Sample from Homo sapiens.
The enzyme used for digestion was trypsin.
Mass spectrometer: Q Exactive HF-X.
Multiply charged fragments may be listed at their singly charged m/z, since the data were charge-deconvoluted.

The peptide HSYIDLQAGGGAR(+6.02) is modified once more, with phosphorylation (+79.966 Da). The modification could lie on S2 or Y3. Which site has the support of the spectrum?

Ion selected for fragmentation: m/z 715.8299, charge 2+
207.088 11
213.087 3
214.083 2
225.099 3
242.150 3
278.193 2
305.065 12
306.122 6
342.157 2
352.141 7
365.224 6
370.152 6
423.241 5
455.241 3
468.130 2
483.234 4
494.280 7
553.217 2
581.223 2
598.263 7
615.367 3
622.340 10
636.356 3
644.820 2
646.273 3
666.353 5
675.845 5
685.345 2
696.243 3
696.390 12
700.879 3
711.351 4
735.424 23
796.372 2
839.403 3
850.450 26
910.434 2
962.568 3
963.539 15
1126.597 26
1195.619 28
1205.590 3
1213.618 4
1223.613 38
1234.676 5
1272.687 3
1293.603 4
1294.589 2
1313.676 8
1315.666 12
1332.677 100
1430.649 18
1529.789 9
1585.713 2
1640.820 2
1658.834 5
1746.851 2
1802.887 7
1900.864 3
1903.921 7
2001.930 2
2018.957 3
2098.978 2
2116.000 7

b2 at 305.065 and y11 at 1126.597 will fit S2 but will not fit Y3. The site turns out to be S2: HS(+79.97)YIDLQAGGGAR(+6.02).

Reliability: 99%
Ions assigned:
- y12-H3PO4, 1195.619
- y11, 1126.597
- y9, 850.450
- y8, 735.424
- p, 1430.649
- y10, 963.539
- b2, 305.065
- b2-H3PO4, 207.088
- y7, 622.340
- y6, 494.280
- b5-H3PO4, 598.263
- b3-H3PO4, 370.152
- y5, 423.241
- y12, 1293.603
- b4-H3PO4, 483.234
- b6-H3PO4, 711.351
- b7-H3PO4, 839.403
- b5, 696.243
- b10-NH3++, 553.217
- b3, 468.130
- b4, 581.223
- b8-H3PO4, 910.434
- y12 isotope, 1294.589